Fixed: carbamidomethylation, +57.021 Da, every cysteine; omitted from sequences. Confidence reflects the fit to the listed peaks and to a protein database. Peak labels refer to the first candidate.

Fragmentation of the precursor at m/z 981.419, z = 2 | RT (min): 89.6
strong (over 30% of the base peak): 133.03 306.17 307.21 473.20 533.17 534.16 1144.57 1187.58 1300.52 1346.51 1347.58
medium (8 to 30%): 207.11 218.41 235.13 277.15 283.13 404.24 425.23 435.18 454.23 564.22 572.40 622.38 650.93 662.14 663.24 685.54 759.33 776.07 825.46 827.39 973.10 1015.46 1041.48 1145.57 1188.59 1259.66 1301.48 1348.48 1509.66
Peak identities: 207.11: a_2, 235.13: b_2, 306.17: b_3, 425.23: a_4, 435.18: b_4-18, 533.17: y_4, 534.16: y_4 iso1, 662.14: y_5, 825.46: y_6, 1144.57: y_9, 1145.57: y_9 iso1, 1259.66: y_10, 1300.52: b_11, 1301.48: b_11 iso1, 1346.51: y_11, 1347.58: y_11 iso1, 1509.66: y_12
Likeliest peptide: SFAFYSN(+0.98)GVYYEPECK (0.90)
Modified residues: deamidation on N7 | Molecular formula: C91H120N18O29S | Theoretical neutral mass: 1960.8189 Da | Share of listed intensity explained: 55% | Bond coverage: 9 of 15 | Species: Danio rerio

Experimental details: In terms of species, the sample is from Danio rerio. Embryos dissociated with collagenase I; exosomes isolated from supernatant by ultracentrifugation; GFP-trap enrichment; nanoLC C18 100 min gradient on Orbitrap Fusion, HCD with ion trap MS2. Sample conditions: material: extracellular vesicles. Cleavage enzyme: trypsin. Fragment spectra were generated by HCD and measured on LTQ Orbitrap. Fragment m/z values are accurate only to about 0.5.